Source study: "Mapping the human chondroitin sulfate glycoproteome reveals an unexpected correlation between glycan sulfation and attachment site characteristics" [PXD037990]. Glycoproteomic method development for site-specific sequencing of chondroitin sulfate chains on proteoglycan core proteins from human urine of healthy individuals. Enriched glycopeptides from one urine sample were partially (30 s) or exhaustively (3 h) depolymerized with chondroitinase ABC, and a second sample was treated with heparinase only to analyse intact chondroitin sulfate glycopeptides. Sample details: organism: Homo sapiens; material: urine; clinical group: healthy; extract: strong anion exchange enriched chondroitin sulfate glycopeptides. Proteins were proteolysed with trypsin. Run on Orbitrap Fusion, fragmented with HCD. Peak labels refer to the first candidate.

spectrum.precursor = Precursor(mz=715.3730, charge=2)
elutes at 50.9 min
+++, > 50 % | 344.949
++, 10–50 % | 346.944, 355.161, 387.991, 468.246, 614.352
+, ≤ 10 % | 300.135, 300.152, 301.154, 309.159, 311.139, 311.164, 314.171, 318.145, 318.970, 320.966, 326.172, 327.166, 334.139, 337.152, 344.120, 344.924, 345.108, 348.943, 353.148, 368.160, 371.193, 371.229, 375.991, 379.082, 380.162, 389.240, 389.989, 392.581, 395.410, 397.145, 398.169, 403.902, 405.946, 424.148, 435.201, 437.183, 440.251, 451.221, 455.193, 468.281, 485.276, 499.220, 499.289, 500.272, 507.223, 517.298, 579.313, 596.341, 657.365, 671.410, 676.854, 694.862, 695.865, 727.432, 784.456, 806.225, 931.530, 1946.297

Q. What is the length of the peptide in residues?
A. A total of 12 residues.

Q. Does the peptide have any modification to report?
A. Negative.

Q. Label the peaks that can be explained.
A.
y3	389.24
y4	517.30
y5	614.35
y6	727.43
y7	784.46
y8	931.53
b4	499.22
y3-H2O	371.23
y4-H2O	499.29
y4-NH3	500.27
y5-H2O	596.34
b3-H2O	318.15
PQE-H2O internal	337.15
PQE internal	355.16
YFG internal	368.16
QEI internal	371.19
SYF-H2O internal	380.16
SYF internal	398.17
SYFG internal	455.19
IPQE internal	468.25

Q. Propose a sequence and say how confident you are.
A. FTSYFGIPQEIK [very high]